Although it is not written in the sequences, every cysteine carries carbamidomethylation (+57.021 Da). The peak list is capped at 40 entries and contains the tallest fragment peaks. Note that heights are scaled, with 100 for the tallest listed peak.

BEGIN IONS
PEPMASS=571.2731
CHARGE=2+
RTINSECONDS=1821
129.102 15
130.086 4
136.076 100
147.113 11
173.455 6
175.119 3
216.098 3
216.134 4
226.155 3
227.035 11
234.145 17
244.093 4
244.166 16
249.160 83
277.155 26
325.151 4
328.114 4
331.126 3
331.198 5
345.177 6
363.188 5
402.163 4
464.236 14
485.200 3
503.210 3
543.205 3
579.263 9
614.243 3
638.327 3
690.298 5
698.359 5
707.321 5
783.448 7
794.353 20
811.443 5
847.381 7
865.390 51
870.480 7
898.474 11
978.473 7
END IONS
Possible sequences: {"YLASQDTESK": 0.99}
Modified residues: none; Elemental formula: C48H76N12O20; Calculated mass: 1140.5299 Da; Bond coverage: 9 of 9; From protein: DNA topoisomerase 1 (topA, D5RCN1); Protein positions: 596-605; Measured neutral mass: 1140.532 Da
Fragment matches: 136.076 = imm Y; 249.160 = a2; 865.390 = y8; 277.155 = b2; 794.353 = y7; 234.145 = y2; 129.102 = y1-H2O; 464.236 = y4; 147.113 = y1; 579.263 = y5; 978.473 = y9; 847.381 = y8-H2O; 345.177 = y3-H2O; 707.321 = y6; 363.188 = y3; 690.298 = y6-NH3; 216.134 = y2-H2O; 130.086 = y1-NH3; 244.093 = int QD; 402.163 = int ASQD; 216.098 = int SQ; 331.126 = int SQD
Further peaks fit a co-eluting peptide: SVRPSNGISPK (2+, m/z 571.32): 244.166 = y2; 331.198 = y3; 698.359 = b7; 811.443 = b8; 898.474 = b9

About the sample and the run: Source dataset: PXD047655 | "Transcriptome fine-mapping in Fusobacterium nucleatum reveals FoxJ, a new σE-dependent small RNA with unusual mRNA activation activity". Organism of origin: Fusobacterium nucleatum subsp. nucleatum ATCC 23726. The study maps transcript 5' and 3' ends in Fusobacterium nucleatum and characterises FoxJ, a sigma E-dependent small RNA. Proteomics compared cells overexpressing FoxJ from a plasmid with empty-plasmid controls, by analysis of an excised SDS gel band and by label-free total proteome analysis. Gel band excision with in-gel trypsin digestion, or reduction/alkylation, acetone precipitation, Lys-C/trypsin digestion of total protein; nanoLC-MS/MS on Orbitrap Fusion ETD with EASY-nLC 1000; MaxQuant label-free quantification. Experimental condition: strain: ATCC 23726; material: cells; genome: NZ_CP028109.1. Digestion protease: trypsin. Recorded with HCD fragmentation (instrument: Orbitrap Fusion).